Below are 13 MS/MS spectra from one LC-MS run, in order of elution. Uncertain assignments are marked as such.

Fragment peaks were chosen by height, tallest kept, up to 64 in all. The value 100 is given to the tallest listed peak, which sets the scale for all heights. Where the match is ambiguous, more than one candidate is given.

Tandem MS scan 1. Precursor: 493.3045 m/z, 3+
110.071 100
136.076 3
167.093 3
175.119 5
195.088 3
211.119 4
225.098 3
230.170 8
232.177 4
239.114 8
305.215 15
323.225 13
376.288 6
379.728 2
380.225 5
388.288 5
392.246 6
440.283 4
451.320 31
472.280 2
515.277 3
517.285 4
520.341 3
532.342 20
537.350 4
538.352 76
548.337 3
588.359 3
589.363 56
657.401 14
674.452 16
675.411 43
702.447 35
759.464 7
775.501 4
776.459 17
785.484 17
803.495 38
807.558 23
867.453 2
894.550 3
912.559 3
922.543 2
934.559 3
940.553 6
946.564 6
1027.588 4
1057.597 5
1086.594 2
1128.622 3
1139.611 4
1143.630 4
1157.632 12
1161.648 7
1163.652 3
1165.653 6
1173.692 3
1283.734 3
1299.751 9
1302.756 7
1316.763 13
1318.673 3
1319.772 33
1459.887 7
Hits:
  [TMTpro]-VQGLTHSK[TMTpro]	99%
Modifications: a TMTpro tag on the N-terminus and a TMTpro tag on K8
Calculated monoisotopic mass: 1476.8910 Da
Species: Rattus norvegicus
Peak assignments:
- imm(H), 110.07
- internal-TH-28, 211.12
- internal-HS, 225.10
- internal-TH, 239.11
- intact tag, 305.22
- a1, 376.29
- y4-18(2+), 379.73
- y1, 451.32
- y2-18, 520.34
- b2, 532.34
- y2, 538.35
- b3, 589.36
- y3-18, 657.40
- a4, 674.45
- y3, 675.41
- b4, 702.45
- a5, 775.50
- y4, 776.46
- b5-18, 785.48
- b5, 803.50
- a6, 912.56
- b6-18, 922.54
- b6, 940.55
- y6, 946.56
- b7, 1027.59
- y7-17, 1057.60

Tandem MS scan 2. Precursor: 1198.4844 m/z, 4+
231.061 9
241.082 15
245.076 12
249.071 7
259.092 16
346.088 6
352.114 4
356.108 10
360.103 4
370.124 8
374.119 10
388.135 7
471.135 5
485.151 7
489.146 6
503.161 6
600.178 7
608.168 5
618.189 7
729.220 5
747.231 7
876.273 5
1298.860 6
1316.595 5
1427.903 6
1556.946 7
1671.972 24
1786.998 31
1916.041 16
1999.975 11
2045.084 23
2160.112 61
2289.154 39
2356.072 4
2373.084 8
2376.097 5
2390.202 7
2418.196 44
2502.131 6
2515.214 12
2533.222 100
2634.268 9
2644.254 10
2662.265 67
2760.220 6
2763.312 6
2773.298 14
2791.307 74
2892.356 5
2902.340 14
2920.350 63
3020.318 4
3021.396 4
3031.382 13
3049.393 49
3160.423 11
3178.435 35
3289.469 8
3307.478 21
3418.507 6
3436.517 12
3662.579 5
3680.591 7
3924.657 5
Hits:
  [TMTpro]-K[TMTpro]K[TMTpro]EEEDN[Deamidated]EEDEEDEEEEEEEEDEDEEDDDDE with an M+1 precursor	90%
Modifications: a TMTpro tag on the N-terminus, a TMTpro tag on K1, a TMTpro tag on K2 and deamidation on N7
Calculated monoisotopic mass: 4788.9006 Da
Species: Rattus norvegicus
Peak assignments:
- internal-DN[Deamidated], 231.06
- internal-EE-18, 241.08
- y2-18, 245.08
- internal-EE, 259.09
- internal-DDD, 346.09
- internal-EED-18, 356.11
- y3-18, 360.10
- internal-EEE-18, 370.12
- internal-EED, 374.12
- internal-EEE, 388.14
- internal-EEDN[Deamidated], 489.15
- internal-EEED, 503.16
- y5, 608.17
- b3, 1298.86
- b4, 1427.90
- b5, 1556.95
- b6, 1671.97
- b7, 1787.00
- b8, 1916.04
- b9, 2045.08
- b10, 2160.11
- b11, 2289.15
- a12, 2390.20
- b12, 2418.20
- b13-18, 2515.21
- b13, 2533.22
- a14, 2634.27
- b14-18, 2644.25
- b14, 2662.27
- a15, 2763.31
- b15-18, 2773.30
- b15, 2791.31
- a16, 2892.36
- b16-18, 2902.34
- b16, 2920.35
- a17, 3021.40
- b17-18, 3031.38
- b17, 3049.39
- b18-18, 3160.42
- b18, 3178.44
- b19-18, 3289.47
- b19, 3307.48
- b20-18, 3418.51
- b20, 3436.52
- b22-18, 3662.58
- b22, 3680.59
- b24, 3924.66

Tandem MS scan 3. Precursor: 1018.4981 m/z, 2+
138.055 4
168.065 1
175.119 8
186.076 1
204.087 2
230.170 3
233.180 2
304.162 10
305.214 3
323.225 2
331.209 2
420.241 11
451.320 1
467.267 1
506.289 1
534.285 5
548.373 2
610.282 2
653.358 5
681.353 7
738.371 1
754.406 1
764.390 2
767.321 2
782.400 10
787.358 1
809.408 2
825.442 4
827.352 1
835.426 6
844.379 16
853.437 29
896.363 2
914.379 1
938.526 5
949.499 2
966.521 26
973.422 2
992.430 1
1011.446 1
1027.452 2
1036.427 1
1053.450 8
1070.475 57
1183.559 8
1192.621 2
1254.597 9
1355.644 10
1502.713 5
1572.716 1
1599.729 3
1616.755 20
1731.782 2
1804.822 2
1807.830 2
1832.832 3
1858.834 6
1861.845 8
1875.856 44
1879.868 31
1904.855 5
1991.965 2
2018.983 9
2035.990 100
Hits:
  [TMTpro]-DNFTAIPEGTN[Ammonia-loss]GVEER	70%
Peak assignments:
- y1, 175.12
- y2, 304.16
- intact tag, 305.21
- b1, 420.24
- a2, 506.29
- b2, 534.29
- a3, 653.36
- b3, 681.35
- a4, 754.41
- b4-18, 764.39
- b4, 782.40
- y7, 787.36
- a5, 825.44
- y8-17, 827.35
- b5-18, 835.43
- y8, 844.38
- b5, 853.44
- a6, 938.53
- b6-17, 949.50
- b6, 966.52
- y9, 973.42
- y10-17, 1053.45
- y10, 1070.48
- y11, 1183.56
- b8, 1192.62
- y12, 1254.60
- y13, 1355.64
- y14, 1502.71
- y15-17, 1599.73
- y15, 1616.76
- parent, 2035.99

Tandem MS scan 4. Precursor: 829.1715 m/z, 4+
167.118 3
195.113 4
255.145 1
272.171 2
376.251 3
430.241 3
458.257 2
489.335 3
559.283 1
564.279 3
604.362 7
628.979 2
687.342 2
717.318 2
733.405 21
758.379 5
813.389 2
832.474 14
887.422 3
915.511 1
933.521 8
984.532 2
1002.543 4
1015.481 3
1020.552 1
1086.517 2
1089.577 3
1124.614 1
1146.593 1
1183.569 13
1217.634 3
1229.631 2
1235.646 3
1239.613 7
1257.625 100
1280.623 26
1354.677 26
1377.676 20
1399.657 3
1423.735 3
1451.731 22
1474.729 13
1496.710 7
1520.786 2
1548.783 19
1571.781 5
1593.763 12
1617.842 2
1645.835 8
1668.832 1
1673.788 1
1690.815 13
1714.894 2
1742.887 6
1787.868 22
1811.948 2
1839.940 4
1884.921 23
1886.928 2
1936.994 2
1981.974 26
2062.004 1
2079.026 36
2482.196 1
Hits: unidentified

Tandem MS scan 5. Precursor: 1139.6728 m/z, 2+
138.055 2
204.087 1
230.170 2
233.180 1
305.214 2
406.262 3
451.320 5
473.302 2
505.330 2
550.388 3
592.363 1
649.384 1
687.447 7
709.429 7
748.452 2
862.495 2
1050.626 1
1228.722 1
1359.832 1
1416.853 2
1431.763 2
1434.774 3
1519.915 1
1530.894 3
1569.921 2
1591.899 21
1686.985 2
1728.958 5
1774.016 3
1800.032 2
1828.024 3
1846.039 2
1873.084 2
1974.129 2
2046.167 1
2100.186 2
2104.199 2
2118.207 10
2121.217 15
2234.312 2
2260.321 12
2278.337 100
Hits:
  [TMTpro]-TVSGVNGPLVILDHVK[TMTpro] with a sodium ion in place of a proton (+21.982 Da); the site is not settled	90%
Species: Rattus norvegicus
Peak assignments:
- intact tag, 305.21
- b1, 406.26
- y1, 451.32
- b2, 505.33
- y2, 550.39
- b3, 592.36
- b4, 649.38
- y3, 687.45
- b5, 748.45
- b6, 862.50
- y6, 1050.63
- b10, 1228.72
- y9, 1359.83
- y10, 1416.85
- y11, 1530.89
- b13, 1591.90
- y13, 1686.99
- b14, 1728.96
- y14, 1774.02
- a15, 1800.03
- b15, 1828.02
- y15, 1873.08
- parent, 2278.34

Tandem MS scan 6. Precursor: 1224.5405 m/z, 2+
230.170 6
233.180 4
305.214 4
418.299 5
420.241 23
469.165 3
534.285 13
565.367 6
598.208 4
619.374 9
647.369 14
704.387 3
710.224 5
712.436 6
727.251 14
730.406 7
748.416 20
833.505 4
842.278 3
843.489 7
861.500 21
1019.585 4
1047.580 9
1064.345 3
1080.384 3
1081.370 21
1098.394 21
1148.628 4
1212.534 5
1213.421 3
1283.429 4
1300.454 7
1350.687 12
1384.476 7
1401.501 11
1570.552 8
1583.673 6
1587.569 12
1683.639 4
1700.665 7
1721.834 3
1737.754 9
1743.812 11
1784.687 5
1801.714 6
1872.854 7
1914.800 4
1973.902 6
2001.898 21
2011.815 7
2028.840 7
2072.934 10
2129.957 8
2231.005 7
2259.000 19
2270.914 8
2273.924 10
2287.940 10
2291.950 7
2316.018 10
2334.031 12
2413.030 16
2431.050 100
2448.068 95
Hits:
  [TMTpro]-DNLTLWTSDQQDEEAGEGN and a sodium ion in place of a proton (+21.982 Da), position not fixed by the fragments	90%
Species: Rattus norvegicus
Peak assignments:
- intact tag, 305.21
- b1, 420.24
- b2, 534.29
- a3, 619.37
- b3, 647.37
- y7-17, 710.22
- y7, 727.25
- b4-18, 730.41
- b4, 748.42
- a5, 833.51
- y8, 842.28
- b5-18, 843.49
- b5, 861.50
- a6, 1019.59
- b6, 1047.58
- y10-18, 1080.38
- y10-17, 1081.37
- y10, 1098.39
- b7, 1148.63
- y11, 1213.42
- y12-17, 1283.43
- y12, 1300.45
- b9, 1350.69
- y13-17, 1384.48
- y13, 1401.50
- y14-17, 1570.55
- y14, 1587.57
- y15-17, 1683.64
- y15, 1700.67
- b12, 1721.83
- y16-17, 1784.69
- y16, 1801.71
- b13, 1872.85
- y17, 1914.80
- a14, 1973.90
- b14, 2001.90
- y18-17, 2011.82
- y18, 2028.84
- b15, 2072.93
- b16, 2129.96
- a17, 2231.01
- b17, 2259.00
- b18, 2316.02
- parent, 2448.07

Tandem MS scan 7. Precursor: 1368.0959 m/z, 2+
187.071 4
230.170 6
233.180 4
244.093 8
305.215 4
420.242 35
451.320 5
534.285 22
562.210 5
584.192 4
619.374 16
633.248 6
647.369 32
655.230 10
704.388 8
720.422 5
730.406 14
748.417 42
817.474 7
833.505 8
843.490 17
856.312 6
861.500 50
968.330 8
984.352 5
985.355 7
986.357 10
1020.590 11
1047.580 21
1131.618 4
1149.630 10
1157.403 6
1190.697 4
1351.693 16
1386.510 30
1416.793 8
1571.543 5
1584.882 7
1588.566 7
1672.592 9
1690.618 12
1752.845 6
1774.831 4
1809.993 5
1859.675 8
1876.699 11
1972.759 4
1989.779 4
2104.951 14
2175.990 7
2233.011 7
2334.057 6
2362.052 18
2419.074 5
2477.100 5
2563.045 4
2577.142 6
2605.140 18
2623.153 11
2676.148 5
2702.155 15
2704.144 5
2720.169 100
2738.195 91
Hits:
  [TMTpro]-DNLTLWTSDTQGDEAEAGEGGEN and a sodium ion in place of a proton (+21.982 Da), position not fixed by the fragments	40%
Peak assignments:
- y2-18, 244.09
- intact tag, 305.22
- b1, 420.24
- b2, 534.29
- y6, 584.19
- a3, 619.37
- b3, 647.37
- y7, 655.23
- a4, 720.42
- b4-18, 730.41
- b4, 748.42
- a5, 833.51
- b5-18, 843.49
- b5, 861.50
- y10, 984.35
- b6, 1047.58

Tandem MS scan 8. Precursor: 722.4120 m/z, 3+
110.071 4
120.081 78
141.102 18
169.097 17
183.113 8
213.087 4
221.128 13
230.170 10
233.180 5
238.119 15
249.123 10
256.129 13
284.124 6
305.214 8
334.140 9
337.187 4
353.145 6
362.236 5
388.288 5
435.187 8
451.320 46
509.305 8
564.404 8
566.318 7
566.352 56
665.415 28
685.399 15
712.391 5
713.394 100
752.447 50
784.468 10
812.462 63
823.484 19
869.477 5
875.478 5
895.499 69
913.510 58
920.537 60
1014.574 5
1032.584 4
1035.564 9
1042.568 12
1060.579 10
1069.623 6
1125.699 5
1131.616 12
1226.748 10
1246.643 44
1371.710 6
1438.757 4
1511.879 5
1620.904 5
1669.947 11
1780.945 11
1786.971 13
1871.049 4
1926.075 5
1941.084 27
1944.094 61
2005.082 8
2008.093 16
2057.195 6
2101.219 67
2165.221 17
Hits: unknown

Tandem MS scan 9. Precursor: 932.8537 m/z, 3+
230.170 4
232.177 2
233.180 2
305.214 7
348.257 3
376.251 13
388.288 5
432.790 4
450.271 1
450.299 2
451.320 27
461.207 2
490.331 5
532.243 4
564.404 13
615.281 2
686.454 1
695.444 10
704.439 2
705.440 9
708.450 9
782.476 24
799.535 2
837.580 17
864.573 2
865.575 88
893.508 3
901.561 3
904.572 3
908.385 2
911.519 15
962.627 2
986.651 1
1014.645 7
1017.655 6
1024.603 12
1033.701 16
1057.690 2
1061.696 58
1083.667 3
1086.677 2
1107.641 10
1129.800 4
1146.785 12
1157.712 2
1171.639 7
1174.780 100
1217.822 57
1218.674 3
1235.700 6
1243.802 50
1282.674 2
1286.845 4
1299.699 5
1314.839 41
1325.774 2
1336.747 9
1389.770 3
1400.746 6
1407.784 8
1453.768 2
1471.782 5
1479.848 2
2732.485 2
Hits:
  [TMTpro]-AGK[TMTpro]PVIC[Trioxidation]ATQM[Oxidation]LESMIK[TMTpro]	90%
Modifications: a TMTpro tag on the N-terminus, a TMTpro tag on K3, trioxidation on C7, oxidation on M11 and a TMTpro tag on K17
Calculated monoisotopic mass: 2795.5417 Da
Peak assignments:
- intact tag, 305.21
- a1, 348.26
- b1, 376.25
- y1, 451.32
- internal-PVIC[Trioxidation], 461.21
- internal-GK[TMTpro], 490.33
- internal-PVIC[Trioxidation]A, 532.24
- y2, 564.40
- internal-GK[TMTpro]PV, 686.45
- y3, 695.44
- y4, 782.48
- a3, 837.58
- b3, 865.58
- y5-18, 893.51
- y5, 911.52
- b4, 962.63
- y6, 1024.60
- a5, 1033.70
- b5, 1061.70
- y7-64, 1107.64
- a6, 1146.79
- y7, 1171.64
- b6, 1174.78
- y8-64, 1235.70
- y8-17, 1282.67
- y8, 1299.70
- b7, 1325.77
- y9-64, 1336.75
- y9, 1400.75
- y10-64, 1407.78
- y10-18, 1453.77
- y10, 1471.78
- b9-18, 1479.85

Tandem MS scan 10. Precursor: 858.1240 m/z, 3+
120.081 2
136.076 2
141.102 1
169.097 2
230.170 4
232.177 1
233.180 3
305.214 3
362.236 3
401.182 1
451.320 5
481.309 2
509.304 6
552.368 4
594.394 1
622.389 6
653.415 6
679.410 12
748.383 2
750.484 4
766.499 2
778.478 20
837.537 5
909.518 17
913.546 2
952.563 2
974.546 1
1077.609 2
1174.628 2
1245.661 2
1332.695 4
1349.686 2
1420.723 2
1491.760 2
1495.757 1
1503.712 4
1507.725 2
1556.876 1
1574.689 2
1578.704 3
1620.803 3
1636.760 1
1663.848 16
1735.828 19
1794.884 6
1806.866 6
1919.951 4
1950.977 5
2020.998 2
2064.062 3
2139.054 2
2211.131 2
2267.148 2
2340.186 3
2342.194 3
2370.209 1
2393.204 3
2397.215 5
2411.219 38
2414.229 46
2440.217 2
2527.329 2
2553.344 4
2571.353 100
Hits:
  [TMTpro]-GFLGVMPAYSAAEDALTTK[TMTpro] and a sodium ion in place of a proton (+21.982 Da), position not fixed by the fragments	90%
Species: Rattus norvegicus
Peak assignments:
- imm(F), 120.08
- imm(Y), 136.08
- internal-PA-28, 141.10
- internal-PA, 169.10
- intact tag, 305.21
- b1, 362.24
- y1, 451.32
- a2, 481.31
- b2, 509.30
- y2, 552.37
- a3, 594.39
- b3, 622.39
- y3, 653.42
- b4, 679.41
- y11(2+), 748.38
- a5, 750.48
- y4, 766.50
- b5, 778.48
- y5, 837.54
- b6, 909.52
- y6, 952.56
- b8, 1077.61
- y8, 1174.63
- y9, 1245.66
- y10, 1332.70
- y11, 1495.76
- b13, 1620.80
- y13, 1663.85
- b14, 1735.83
- y14, 1794.88
- b15, 1806.87
- b16, 1919.95
- y16, 1950.98
- b17, 2021.00
- y17, 2064.06
- y18, 2211.13

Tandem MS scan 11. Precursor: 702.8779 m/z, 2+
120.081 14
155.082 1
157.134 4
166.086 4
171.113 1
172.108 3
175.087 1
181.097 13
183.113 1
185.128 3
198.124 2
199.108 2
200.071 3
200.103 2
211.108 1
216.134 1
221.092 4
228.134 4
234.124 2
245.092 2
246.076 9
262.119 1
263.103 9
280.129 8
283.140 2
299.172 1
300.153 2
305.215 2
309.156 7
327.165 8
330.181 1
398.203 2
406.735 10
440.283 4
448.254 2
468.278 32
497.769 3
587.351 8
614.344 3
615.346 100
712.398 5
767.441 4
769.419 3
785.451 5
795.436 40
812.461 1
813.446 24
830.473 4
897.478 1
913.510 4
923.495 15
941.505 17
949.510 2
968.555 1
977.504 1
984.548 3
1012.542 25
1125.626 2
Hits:
  [TMTpro]-YFPTQALNF	99%
Modifications: a TMTpro tag on the N-terminus
Calculated monoisotopic mass: 1403.7410 Da
Peak assignments:
- imm(F), 120.08
- internal-AL-28, 157.13
- y1, 166.09
- internal-PT-28, 171.11
- internal-QA-28, 172.11
- internal-PT-18, 181.10
- internal-AL, 185.13
- internal-PT, 199.11
- internal-QA, 200.10
- internal-LN, 228.13
- y2-18, 262.12
- y2-17, 263.10
- y2, 280.13
- internal-ALN, 299.17
- intact tag, 305.22
- internal-PTQ-18, 309.16
- internal-PTQ, 327.17
- internal-PTQA, 398.20
- a1, 440.28
- b1, 468.28
- a2, 587.35
- b2, 615.35
- b3, 712.40
- a4, 785.45
- b4-18, 795.44
- b4, 813.45
- a5, 913.51
- b5-18, 923.50
- b5, 941.51
- a6, 984.55
- b6, 1012.54
- b7, 1125.63

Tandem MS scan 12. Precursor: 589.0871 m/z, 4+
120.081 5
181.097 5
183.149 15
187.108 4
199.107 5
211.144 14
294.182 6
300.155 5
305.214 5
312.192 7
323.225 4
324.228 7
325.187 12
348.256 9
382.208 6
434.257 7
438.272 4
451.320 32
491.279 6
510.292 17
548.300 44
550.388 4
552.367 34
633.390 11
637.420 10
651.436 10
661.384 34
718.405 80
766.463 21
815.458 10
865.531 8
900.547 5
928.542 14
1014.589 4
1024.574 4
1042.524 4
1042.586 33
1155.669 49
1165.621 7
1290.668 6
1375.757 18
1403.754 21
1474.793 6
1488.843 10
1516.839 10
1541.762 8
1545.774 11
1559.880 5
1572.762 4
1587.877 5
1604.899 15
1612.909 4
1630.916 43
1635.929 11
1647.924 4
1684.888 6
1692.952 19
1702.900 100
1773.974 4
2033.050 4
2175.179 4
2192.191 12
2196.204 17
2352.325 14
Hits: none found

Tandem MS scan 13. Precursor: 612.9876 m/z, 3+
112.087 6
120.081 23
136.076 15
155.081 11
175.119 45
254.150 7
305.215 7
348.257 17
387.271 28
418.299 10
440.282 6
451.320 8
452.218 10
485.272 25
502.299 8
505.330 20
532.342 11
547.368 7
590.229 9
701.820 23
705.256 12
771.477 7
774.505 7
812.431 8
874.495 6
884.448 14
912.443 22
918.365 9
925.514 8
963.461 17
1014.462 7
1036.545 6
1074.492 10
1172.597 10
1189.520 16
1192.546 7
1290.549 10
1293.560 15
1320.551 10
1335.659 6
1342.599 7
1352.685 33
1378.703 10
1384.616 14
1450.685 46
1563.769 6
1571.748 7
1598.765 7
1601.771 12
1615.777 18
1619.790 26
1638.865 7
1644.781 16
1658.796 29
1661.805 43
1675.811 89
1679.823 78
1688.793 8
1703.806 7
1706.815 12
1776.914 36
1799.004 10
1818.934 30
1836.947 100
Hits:
  [TMTpro]-INVNEIFYDLVR with a calcium ion in place of two protons (+37.947 Da) (unlocalised)	90%
Peak assignments:
- imm(R-17), 112.09
- imm(F), 120.08
- imm(Y), 136.08
- y1, 175.12
- intact tag, 305.22
- y3, 387.27
- b1, 418.30
- y4-17, 485.27
- y4, 502.30
- b2, 532.34
- y11-17(2+), 701.82
- y6, 812.43
- a5, 884.45
- b5, 912.44
- y7, 925.51
- y8-18, 1074.49
- b7, 1172.60
- y9-17, 1189.52
- b8, 1335.66
- b9, 1450.69
- b10, 1563.77
- parent, 1836.95

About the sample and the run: The sample is from Rattus norvegicus. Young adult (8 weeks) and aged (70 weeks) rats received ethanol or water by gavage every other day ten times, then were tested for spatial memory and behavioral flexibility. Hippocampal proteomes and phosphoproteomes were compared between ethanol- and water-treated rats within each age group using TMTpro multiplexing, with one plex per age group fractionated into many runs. Conditions of this sample: material: hippocampus; time: aged (70 weeks old at start); tmt mix: ethanol gavage and water gavage rats; fraction: 12. Protease: trypsin. Instrument used: Q Exactive HF.